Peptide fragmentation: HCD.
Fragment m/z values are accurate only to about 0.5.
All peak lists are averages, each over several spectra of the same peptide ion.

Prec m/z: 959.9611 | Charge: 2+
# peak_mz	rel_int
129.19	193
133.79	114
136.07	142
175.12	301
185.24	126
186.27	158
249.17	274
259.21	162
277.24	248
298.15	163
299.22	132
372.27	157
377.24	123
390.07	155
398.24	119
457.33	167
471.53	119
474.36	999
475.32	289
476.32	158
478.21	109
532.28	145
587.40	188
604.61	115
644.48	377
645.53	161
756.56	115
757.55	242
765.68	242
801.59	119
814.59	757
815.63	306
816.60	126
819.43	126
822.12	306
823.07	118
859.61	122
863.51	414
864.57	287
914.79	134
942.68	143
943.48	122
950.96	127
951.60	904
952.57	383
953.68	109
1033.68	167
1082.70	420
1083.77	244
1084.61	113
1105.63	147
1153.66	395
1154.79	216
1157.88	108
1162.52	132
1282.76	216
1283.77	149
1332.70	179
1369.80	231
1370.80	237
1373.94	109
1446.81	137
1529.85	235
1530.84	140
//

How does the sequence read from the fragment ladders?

From precursor m/z 959.9611 and charge 2+, the neutral mass comes to 1917.908 Da.

y ladder, starting at 19.018 for water plus a proton, read from the C-terminus:
y1 175.12: +156.10 = R
y3 377.24: +202.12 = maybe A + M, or C + V, or D + S, or T + T; order not shown
y4 474.36: +97.12 = P
y5 587.40: +113.04 = L/I
y6 644.48: +57.08 = G
y7 757.55: +113.07 = L/I
y8 814.59: +57.04 = G
y9 951.60: +137.01 = H
y10 1082.70: +131.10 = M
y11 1153.66: +70.96 = A
y12 1282.76: +129.10 = E
y13 1369.80: +87.04 = S
y 1529.85: +160.05 = maybe C + G; order not shown
From: last y ion; to: whole peptide (MH+); difference: 389.06 = an unassigned stretch

b ions read from the N-terminal end; the starting point is a proton (1.007):
b2 277.24: +276.23 = maybe E + F, or E + M(+15.99), or L/I + Y; order not shown
b 1105.63: +828.39 = an unassigned stretch
b 1162.52: +56.89 = G
b 1332.70: +170.18 = maybe A + V, or G + L/I; order not shown

The complement of y 1529.85 lies 112.83 from b 277.24: L/I

The steps fix <gap 276.23>L<gap 160.05>SEAMHGLGLP<gap 202.12>R, where a mass stands for residues that they leave open. Leu and Ile weigh the same, so both are written L.

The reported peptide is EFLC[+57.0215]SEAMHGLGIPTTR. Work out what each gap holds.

EF weighs 276.111, for the gap of 276.23.
C[+57.0215] weighs 160.031, for the gap of 160.05.
TT weighs 202.095, for the gap of 202.12.
Whole peptide: calculated 1917.908 Da, measured 1917.908.

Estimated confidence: 0.99
Peak labels: 474.36 -> y4; 951.60 -> y9; 814.59 -> y8; 1082.70 -> y10; 1153.66 -> y11; 952.57 -> y9 isotope; 644.48 -> y6; 815.63 -> y8 isotope; 822.12 -> y15 2+; 175.12 -> y1; 475.32 -> y4 isotope; 249.17 -> a2; 277.24 -> b2; 1083.77 -> y10 isotope; 757.55 -> y7; 765.68 -> y14 2+; 1370.80 -> y13 isotope; 1529.85 -> y14; 1369.80 -> y13; 1154.79 -> y11 isotope; 1282.76 -> y12; 587.40 -> y5; 1332.70 -> b12; 457.33 -> y4-NH3; 259.21 -> b2-H2O or y2-NH3; 645.53 -> y6 isotope; 372.27 -> b3-H2O; 1283.77 -> y12 isotope; 1105.63 -> b9; 532.28 -> b4-H2O; 1530.84 -> y14 isotope; 1162.52 -> b10; 950.96 -> prec-H2O 2+; 819.43 -> b7-H2O; 377.24 -> y3; 756.56 -> y14-H2O 2+